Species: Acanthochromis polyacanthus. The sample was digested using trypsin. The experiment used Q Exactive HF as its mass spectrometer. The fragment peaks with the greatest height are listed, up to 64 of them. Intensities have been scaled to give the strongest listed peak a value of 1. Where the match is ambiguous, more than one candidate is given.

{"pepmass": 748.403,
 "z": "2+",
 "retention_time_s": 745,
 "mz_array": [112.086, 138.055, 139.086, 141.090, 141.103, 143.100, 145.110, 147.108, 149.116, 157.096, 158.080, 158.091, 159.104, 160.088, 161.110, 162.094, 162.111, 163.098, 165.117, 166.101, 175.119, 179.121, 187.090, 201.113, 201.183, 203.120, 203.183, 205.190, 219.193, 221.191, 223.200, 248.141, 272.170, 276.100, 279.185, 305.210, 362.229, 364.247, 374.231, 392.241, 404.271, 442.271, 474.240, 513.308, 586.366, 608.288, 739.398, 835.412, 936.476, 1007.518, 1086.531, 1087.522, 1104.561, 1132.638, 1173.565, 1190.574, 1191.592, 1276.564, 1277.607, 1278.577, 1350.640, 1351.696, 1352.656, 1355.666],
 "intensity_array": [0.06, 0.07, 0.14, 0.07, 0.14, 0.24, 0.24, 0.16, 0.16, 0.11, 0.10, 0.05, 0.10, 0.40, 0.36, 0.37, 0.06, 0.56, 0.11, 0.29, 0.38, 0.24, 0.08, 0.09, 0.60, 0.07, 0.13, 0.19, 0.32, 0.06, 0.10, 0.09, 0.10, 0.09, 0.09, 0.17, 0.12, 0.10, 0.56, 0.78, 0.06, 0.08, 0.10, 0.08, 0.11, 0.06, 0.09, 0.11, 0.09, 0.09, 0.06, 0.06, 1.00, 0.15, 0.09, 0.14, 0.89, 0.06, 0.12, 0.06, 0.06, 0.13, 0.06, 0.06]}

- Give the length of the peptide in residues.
  Peptide length = 13 residues.

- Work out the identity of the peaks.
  {"y1": 175.119, "y6": 608.288, "y9": 835.412, "y10": 936.476, "y11": 1007.518, "y12": 1104.561, "b1": 392.241, "y1-17": 158.091, "y12-17": 1087.522, "a1": 364.247, "precursor-18(2+)": 739.398, "immonium R-17": 112.086, "cleaved tag": 305.210}

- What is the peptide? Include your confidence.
  [+304.2054]-SPATGGLGSTTSR 0.99

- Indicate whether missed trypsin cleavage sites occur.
  Missed cleavages: none.

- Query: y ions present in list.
  y1, y6, y9, y10, y11 and y12.

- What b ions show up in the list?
  b1.

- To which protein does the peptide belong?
  Potassium voltage-gated channel, Shaw-related subfamily, member 3a (A0A3Q1FS51), residues 544 to 556.